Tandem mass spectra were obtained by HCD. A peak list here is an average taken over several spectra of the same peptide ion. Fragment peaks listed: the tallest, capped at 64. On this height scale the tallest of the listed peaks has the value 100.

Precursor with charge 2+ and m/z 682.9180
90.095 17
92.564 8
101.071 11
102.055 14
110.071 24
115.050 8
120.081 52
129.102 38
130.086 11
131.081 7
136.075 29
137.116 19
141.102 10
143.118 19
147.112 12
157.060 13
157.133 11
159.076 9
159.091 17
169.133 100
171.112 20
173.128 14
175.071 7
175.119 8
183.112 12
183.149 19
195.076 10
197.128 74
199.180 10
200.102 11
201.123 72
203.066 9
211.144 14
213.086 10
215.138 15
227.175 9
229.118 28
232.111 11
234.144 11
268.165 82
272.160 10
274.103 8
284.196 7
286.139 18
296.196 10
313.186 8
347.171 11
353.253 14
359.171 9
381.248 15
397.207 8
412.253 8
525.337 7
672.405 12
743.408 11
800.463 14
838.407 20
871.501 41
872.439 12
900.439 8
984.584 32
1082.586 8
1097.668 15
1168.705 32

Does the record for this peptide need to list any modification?
Yes: a heavy SILAC label on R12.

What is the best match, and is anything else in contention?
PVALLAQFLLNR[Label:13C(6)15N(4)] - high

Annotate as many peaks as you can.
169.13 -> a2 | 268.17 -> b3 | 197.13 -> b2 | 120.08 -> Imm-F | 871.50 -> y7 | 984.58 -> y8 | 1168.71 -> y10 | 381.25 -> b4 | 1097.67 -> y9 | 800.46 -> y6 | 353.25 -> a4 | 672.41 -> y5 | 101.07 -> Imm-Q | 347.17 -> int AQF | 313.19 -> int LAQ | 412.25 -> y3 | 525.34 -> y4 | 284.20 -> int VAL

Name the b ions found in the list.
b2, b3 and b4.

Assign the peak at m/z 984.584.
The signal at m/z 984.584 corresponds to y8, namely the last 8 residues (LAQFLLNR), charge 1+.

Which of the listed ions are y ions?
y3, y4, y5, y6, y7, y8, y9 and y10.